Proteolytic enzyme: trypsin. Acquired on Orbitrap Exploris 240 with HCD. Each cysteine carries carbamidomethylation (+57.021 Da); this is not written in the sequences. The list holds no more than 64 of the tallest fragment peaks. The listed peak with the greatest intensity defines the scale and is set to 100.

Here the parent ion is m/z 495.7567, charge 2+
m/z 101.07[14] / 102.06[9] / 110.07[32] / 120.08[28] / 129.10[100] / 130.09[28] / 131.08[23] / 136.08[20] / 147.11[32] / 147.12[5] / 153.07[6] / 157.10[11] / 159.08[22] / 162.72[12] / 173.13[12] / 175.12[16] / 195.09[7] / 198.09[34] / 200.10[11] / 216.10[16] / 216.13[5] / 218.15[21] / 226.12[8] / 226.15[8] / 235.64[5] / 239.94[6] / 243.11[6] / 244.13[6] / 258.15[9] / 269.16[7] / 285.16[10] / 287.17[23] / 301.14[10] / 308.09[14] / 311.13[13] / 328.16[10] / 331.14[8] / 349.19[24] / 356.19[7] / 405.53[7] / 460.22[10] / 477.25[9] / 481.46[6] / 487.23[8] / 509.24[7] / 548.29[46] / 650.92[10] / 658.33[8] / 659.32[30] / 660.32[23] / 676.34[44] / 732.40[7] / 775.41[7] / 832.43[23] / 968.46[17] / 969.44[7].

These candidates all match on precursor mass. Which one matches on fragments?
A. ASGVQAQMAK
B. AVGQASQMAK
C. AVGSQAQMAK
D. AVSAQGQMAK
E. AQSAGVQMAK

ASGVQAQMAK, choice A.

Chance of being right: 0.99
Peak assignments:
- y1-H2O, 129.10
- y5, 548.29
- y6, 676.34
- b3-H2O, 198.09
- y1, 147.11
- y6-NH3, 659.32
- y1-NH3, 130.09
- y3, 349.19
- y8, 832.43
- a2, 131.08
- b2, 159.08
- y2, 218.15
- b3, 216.10
- immonium Q, 101.07
- int QA, 200.10
- int GV, 157.10
- int GVQ, 285.16
- int QAQ, 328.16
- y4-NH3, 460.22
- y4, 477.25
- int AQM, 331.14
- int SGV-H2O, 226.12
- int GVQA, 356.19
- y7, 775.41
- int SGV, 244.13